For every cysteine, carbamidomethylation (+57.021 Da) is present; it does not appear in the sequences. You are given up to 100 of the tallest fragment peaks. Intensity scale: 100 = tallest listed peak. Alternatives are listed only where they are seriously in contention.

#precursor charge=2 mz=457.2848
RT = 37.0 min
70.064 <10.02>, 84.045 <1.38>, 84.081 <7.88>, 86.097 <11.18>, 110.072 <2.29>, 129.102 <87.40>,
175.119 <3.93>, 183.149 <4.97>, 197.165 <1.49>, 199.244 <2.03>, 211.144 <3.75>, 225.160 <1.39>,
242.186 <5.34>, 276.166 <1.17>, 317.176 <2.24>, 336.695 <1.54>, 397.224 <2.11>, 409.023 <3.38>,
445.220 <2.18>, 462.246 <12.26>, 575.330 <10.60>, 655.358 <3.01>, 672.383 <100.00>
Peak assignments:
70.06,imm P
84.08,imm K-17
86.10,imm L/I
175.12,y1
183.15,internal-PL-28
211.14,internal-PL
225.16,b2-17
242.19,b2
276.17,y2
336.70,y5(2+)
397.22,internal-PLW
445.22,y3-17
462.25,y3
575.33,y4
655.36,y5-17
672.38,y5
Proposed sequence: LKPLWTR
Match confidence: very high
Formula: C44H72N12O9
Theoretical neutral mass: 912.5545 Da
Precursor mass error: +0.6 ppm
Share of listed intensity explained: 64%
Cleavages seen: 5 of 6
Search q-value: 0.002

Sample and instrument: Species: Schistosoma mansoni. Recorded for this sample: material: esophageal fragment; time: adult, 45 days after mouse infection. Digestion of the proteins employed trypsin.